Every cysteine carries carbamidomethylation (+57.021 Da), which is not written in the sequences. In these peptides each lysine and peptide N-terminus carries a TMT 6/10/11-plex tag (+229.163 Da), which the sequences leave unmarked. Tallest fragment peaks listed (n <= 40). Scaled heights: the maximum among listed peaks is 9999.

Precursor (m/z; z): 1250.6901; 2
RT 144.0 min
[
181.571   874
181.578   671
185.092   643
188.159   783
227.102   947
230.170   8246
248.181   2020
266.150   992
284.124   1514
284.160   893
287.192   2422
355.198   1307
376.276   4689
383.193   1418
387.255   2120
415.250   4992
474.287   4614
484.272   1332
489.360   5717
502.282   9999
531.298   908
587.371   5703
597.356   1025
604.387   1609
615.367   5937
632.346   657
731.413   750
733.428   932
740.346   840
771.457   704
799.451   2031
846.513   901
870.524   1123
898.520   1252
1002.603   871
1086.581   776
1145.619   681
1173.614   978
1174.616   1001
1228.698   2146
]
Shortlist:
- GQSLPSVMGSVPEGVLEDIK	firm, 99%
PTMs: only the fixed ones
Precursor mass error: -0.1 ppm
Cleavages seen: 15 of 19
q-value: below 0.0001
From protein: Actin-related protein 10 (Actr10, Q9QZB7)
Residues whose order the peaks leave open: P5-S6, M8-G9, P12-E13, G14-V15
Ion assignments:
| m/z | ion |
|---|---|
| 376.276 | y1 |
| 489.360 | y2 |
| 604.387 | y3 |
| 733.428 | y4 |
| 846.513 | y5 |
| 1002.603 | y7 |
| 1228.698 | y9 |
| 287.192 | b1 |
| 415.250 | b2 |
| 502.282 | b3 |
| 615.367 | b4 |
| 799.451 | b6 |
| 898.520 | b7 |
| 1086.581 | b9 |
| 1173.614 | b10 |
| 484.272 | b3-H2O |
| 597.356 | b4-H2O |
| 387.255 | a2 |
| 474.287 | a3 |
| 587.371 | a4 |
| 771.457 | a6 |
| 870.524 | a7 |
| 1145.619 | a10 |
| 185.092 | int. PS |
| 227.102 | int. PE |
| 266.150 | int. PSV-H2O |
| 284.124 | int. PEG |
| 284.160 | int. PSV |
| 383.193 | int. VPEG |
| 230.170 | intact tag |
| 1174.616 | b10 M+1 |

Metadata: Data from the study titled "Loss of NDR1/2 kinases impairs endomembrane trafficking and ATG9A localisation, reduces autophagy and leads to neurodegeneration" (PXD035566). The sample analysed here came from Mus musculus. The study asks how loss of the kinases NDR1 and NDR2 in neurons affects brain proteostasis, endocytosis and autophagy. Hippocampi from five neuron-specific Ndr1/2 double knockout mice and five control littermates at postnatal day 20 were TMT 10-plex labelled and analysed for total proteome and phosphoproteome. Only two runs are deposited: one high-pH fraction of the total proteome acquired with two fragmentation methods. The sample was digested using trypsin. Mass spectrometer Orbitrap Eclipse, fragmentation HCD.